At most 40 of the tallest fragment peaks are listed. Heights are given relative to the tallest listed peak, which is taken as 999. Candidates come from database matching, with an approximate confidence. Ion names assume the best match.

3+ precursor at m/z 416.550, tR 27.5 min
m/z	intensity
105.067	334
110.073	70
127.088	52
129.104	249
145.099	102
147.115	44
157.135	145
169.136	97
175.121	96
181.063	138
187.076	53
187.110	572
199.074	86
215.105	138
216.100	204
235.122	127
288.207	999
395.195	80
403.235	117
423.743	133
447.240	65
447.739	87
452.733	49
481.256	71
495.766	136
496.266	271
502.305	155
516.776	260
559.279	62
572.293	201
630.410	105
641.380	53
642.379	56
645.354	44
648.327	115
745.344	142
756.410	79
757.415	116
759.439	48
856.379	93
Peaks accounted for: y1 at 175.121 | y2 at 288.207 | y3 at 403.235 | y4 at 502.305 | y6 at 759.439 | y7^2+ at 423.743 | y8^2+ at 481.256 | y9^2+ at 516.776 | b2 at 216.100 | y10-17^2+ at 572.293 | b2-17 at 199.074
Candidates, best first: {"SQADSEKVDIR": 0.99}
Mods: none; Molecular formula: C50H86N16O21; Calculated monoisotopic mass: 1246.6153 Da; Intensity explained: 39%; Observed mass: 1246.628 Da

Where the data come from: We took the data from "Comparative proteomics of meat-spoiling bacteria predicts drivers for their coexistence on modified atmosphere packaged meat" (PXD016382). Sample conditions: material: bacterial cells; medium: meat simulation medium; time: exponential growth phase. Protein digestion was performed with trypsin. Instrument: Q Exactive HF-X, HCD.